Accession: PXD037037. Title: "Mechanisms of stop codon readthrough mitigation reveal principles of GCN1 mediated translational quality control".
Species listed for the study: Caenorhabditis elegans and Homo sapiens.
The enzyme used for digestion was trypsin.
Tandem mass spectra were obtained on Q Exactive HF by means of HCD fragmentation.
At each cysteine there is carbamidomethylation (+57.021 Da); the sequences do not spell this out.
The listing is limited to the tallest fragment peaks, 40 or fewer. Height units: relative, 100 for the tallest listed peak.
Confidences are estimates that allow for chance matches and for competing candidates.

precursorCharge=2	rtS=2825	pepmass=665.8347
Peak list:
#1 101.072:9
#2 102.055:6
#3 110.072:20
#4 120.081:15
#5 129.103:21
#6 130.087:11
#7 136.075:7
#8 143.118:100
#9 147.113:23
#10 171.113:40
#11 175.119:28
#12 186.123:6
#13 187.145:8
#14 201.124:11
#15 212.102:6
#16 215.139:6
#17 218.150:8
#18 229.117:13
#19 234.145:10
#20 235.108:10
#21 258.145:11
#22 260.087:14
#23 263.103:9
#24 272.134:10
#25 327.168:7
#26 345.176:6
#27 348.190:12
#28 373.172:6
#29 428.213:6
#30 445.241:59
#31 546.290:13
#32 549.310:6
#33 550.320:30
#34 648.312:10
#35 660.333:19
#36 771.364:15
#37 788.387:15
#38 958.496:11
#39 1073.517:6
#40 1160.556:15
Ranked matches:
1) GISDGLQNTPNSK - 99%
Molecular formula: C54H91N17O22
Calculated mass: 1329.6525 Da
Error: +1.8 ppm
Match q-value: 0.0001
Taxon: Caenorhabditis elegans
Neutral mass: 1329.655 Da
Residues the ladder does not order: G1-I2, G5-L6
Peak labels: imm Q (101.072); y1-H2O+ (129.103); y1-NH3+ (130.087); a2+ (143.118); y1+ (147.113); b2+ (171.113); IS internal (201.124); PN internal (212.102); y2+ (234.145); b3+ (258.145); SDG internal (260.087); a4+ (345.176); y3+ (348.190); b4+ (373.172); y4-NH3+ (428.213); y4+ (445.241); y5+ (546.290); y6+ (660.333); y7-NH3+ (771.364); y7+ (788.387); y9+ (958.496); y10+ (1073.517); y11+ (1160.556)